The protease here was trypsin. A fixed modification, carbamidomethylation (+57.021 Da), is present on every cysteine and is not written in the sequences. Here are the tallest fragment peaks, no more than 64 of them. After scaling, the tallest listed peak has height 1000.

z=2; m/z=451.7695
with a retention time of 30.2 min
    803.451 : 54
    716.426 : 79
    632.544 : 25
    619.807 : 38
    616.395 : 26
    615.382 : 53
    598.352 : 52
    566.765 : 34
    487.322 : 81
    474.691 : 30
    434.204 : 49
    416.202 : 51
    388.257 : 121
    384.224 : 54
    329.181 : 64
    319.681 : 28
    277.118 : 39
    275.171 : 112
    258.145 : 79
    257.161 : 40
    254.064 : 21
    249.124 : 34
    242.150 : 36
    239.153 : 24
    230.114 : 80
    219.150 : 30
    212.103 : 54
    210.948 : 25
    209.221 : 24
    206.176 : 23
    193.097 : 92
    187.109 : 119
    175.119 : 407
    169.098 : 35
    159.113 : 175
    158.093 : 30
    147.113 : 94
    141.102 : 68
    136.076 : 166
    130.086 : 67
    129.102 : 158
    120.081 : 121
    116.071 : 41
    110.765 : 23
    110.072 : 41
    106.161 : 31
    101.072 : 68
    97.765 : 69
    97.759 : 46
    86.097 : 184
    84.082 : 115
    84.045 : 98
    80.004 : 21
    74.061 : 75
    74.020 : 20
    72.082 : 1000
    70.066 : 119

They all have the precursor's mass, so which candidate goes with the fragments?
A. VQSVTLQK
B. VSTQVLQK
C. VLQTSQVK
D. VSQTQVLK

Best fit: B
Matched b and y ions per candidate: 4 for A, 8 for B, 2 for C and 5 for D.

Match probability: 0.99
Interpreted peaks:
V immonium: 72.082
L/I immonium: 86.097
a2: 159.113
y1-H2O: 129.102
y3: 388.257
b2: 187.109
K-NH3 immonium: 84.082
y2: 275.171
Q-NH3 immonium: 84.045
y1: 147.113
y4: 487.322
int(TQ): 230.114
y6: 716.426
y2-NH3: 258.145
T immonium: 74.061
Q immonium: 101.072
y1-NH3: 130.086
int(TQV): 329.181
int(TQ-H2O): 212.103
y7: 803.451
y5: 615.382
y5-NH3: 598.352
y2-H2O: 257.161
int(LQ): 242.150
b2-H2O: 169.098